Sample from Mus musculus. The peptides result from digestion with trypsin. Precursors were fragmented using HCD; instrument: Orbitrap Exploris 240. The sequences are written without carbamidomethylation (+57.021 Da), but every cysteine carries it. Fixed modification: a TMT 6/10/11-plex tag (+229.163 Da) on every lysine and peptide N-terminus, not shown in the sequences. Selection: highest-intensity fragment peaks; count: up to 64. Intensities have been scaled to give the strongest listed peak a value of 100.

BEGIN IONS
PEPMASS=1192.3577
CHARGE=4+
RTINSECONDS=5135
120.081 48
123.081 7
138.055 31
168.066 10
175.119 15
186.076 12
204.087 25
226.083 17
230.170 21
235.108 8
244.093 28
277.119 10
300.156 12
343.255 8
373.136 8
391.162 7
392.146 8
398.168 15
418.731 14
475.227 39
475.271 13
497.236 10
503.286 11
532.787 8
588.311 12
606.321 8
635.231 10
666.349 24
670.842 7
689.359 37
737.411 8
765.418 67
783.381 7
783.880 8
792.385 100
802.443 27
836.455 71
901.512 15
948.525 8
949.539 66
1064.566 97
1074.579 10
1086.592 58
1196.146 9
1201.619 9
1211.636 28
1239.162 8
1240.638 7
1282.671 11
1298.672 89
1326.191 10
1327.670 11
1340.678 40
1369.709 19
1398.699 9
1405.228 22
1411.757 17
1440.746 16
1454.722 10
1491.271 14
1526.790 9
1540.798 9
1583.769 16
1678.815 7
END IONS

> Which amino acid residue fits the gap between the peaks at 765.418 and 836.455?
The observed gap, 71.037, agrees with the residue mass of alanine (A), 71.037.

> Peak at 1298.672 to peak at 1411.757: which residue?
The gap comes to 113.085. The residue that fits is leucine or isoleucine (L/I), residue mass 113.084.

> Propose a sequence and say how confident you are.
LCYVALDFENEMATAASSSSLEKSYELPDGQVITIGNER (near certain, 99%)

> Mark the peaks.
  175.119 y1 +R
  475.227 y4 +GNE
  588.311 y5 +I
  689.359 y6 +T
  802.443 y7 +I
  901.512 y8 +V
  1086.592 y10 +GQ
  1201.619 y11 +D
  1298.672 y12 +P
  1411.757 y13 +L
  1540.798 y14 +E
  1074.579 y17++ +KSY
  1239.162 y20++ +SLE
  1282.671 y21++ +S
  1326.191 y22++ +S
  1369.709 y23++ +S
  1405.228 y24++ +A
  1440.746 y25++ +A
  1491.271 y26++ +T
  1526.790 y27++ +A
  343.255 b1 +L
  503.286 b2 +C
  666.349 b3 +Y
  765.418 b4 +V
  836.455 b5 +A
  949.539 b6 +L
  1064.566 b7 +D
  1211.636 b8 +F
  1340.678 b9 +E
  1454.722 b10 +N
  1583.769 b11 +E
  226.083 internal-EN-H2O
  244.093 internal-EN
  277.119 internal-FE
  300.156 internal-ALD
  373.136 internal-ENE
  391.162 internal-FEN
  392.146 internal-DFE
  398.168 internal-PDGQ
  497.236 internal-PDGQV
  120.081 imm(F)
  230.170 tag ion

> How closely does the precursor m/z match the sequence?
The error is +10.7 ppm, given a calculated m/z of 1192.3450.

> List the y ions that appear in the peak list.
y1, y4, y5, y6, y7, y8, y10, y11, y12, y13, y14, y17, y20, y21, y22, y23, y24, y25, y26 and y27.

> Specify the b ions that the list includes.
b1, b2, b3, b4, b5, b6, b7, b8, b9, b10 and b11.

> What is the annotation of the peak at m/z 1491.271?
The annotation at m/z 1491.271 is y26++, which stands for the last 26 residues (TAASSSSLEKSYELPDGQVITIGNER), charge 2+.